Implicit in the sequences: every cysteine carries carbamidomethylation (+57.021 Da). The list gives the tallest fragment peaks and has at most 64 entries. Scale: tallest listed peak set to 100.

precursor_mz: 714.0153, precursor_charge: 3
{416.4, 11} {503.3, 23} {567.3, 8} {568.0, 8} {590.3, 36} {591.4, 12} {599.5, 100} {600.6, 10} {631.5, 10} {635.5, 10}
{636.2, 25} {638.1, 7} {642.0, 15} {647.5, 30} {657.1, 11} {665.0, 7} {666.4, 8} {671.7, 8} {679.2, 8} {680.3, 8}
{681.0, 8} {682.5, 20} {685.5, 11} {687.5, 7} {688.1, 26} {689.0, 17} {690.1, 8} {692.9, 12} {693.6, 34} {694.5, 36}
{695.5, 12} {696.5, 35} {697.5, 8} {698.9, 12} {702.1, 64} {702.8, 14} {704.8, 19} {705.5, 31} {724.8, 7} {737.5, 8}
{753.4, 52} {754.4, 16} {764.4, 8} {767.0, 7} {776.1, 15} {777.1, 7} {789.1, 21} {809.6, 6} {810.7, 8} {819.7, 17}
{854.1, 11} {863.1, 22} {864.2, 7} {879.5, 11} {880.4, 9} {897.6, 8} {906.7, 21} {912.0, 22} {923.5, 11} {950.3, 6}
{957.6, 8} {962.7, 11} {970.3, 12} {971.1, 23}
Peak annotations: y_4 416.4, y_5 503.3, y_11++ 567.3, y_6 590.3, y_6 iso1 591.4, y_12++ 631.5, b_12++ 638.1, y_18+++ 647.5, b_13++ 694.5, y_14++ 724.8, y_7 753.4, y_7 iso1 754.4, b_7 764.4, b_14-H2O++ 767.0, b_14++ 776.1, y_15++ 789.1, b_15++ 819.7, b_16++ 863.1, b_8 879.5, b_17-H2O++ 897.6, b_17++ 906.7, y_9 923.5
Call: SLSM(ox)EEADKPLGIYSSSPGR
Match probability: 0.99
Chemical formula: C90H146N24O34S
Matched intensity: 36%
Cleavages seen: 13 of 19

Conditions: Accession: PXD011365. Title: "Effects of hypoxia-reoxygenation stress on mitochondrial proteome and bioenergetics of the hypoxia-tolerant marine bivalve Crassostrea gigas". In terms of species, the sample is from Magallana gigas. Proteins were proteolysed with trypsin. Fragments were measured at unit resolution, so match them within 0.5 m/z.